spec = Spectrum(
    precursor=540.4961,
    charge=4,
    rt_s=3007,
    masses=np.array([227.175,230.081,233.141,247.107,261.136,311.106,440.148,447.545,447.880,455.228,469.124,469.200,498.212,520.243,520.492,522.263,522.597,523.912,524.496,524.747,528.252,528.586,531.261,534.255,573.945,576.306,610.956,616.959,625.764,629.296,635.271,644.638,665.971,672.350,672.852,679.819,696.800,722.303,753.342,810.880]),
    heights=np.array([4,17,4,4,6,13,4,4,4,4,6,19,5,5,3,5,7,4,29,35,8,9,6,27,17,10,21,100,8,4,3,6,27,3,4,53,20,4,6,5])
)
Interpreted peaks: 498.212 (y3 +C(cam)YR) | 635.271 (y4 +H) | 722.303 (y5 +S) | 469.200 (y7²⁺ +SQ) | 625.764 (y10²⁺ +PTD) | 810.880 (y13²⁺ +TLR) | 573.945 (y14³⁺ +V) | 616.959 (y15³⁺ +E) | 665.971 (y16³⁺ +M(ox)) | 311.106 (b2 +YM(ox)) | 440.148 (b3 +E) | 753.342 (b6 +VTL) | 455.228 (b7²⁺ +R) | 247.107 (b2-CH4SO) | 524.496 (p-CH4SO⁴⁺) | 524.747 (p-CH4SO⁴⁺ isotope)
Putative IDs: {"YM(ox)EVTLRPTDSQSHC(cam)YR": "99%"}
PTMs: oxidation on M2 and carbamidomethylation on C15; Calculated monoisotopic mass: 2157.9572 Da; Precursor error: -0.9 ppm; Intensity explained: 54%; Bond coverage: 10 of 16; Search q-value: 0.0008; Protein match: Protocadherin gamma-C5 (Pcdhgc5, Q91XW9); Location: 759-775; Taxon: Mus musculus; Measured neutral mass: 2157.955 Da

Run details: Organism: Mus musculus. Sample conditions: material: hippocampal synaptosomes; treatment: DSSO cross-linking. Digestion enzyme: trypsin. Fragmentation was carried out by CID, with LTQ Orbitrap as the instrument.